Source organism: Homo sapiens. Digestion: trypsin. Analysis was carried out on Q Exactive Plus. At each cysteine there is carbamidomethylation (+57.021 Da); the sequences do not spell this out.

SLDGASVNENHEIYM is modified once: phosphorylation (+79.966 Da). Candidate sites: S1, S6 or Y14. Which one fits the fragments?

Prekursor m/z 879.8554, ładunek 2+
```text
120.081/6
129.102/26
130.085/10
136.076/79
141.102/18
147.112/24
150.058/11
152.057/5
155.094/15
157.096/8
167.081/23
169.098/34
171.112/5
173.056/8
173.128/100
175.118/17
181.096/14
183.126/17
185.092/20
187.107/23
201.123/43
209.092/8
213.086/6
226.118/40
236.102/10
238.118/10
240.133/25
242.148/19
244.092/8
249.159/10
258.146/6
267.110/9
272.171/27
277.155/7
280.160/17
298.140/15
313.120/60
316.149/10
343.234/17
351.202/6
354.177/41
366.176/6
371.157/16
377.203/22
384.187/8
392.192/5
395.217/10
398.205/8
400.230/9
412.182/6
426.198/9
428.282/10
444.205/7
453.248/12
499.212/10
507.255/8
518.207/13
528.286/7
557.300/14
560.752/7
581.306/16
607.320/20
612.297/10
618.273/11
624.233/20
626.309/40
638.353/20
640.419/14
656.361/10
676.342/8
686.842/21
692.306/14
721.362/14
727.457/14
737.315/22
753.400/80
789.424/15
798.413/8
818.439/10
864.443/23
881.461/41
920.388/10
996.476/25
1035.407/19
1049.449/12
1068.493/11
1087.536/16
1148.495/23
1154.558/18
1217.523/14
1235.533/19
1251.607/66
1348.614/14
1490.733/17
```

It sits on S6: SLDGAS[Phospho]VNENHEIYM. When tested against b2 at 201.123, b3 at 316.149 and b5 at 444.205, the placement at S6 holds and the placement at S1 does not. Checked against y2 at 313.120, y5 at 692.306 and y9 at 1148.495: S6 fits, no fit for Y14.

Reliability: very strong
Matched peaks:
  136.08 imm. Y
  150.06 y1
  173.13 a2
  201.12 b2
  244.09 int DGA
  298.14 b3-18
  313.12 y2
  316.15 b3
  426.20 y3
  444.21 b5
  612.30 b7-98
  618.27 b12-98(2+)
  692.31 y5
  1049.45 y8
  1148.50 y9
  1217.52 y10-98
  1235.53 b12-98
  1348.61 b13-98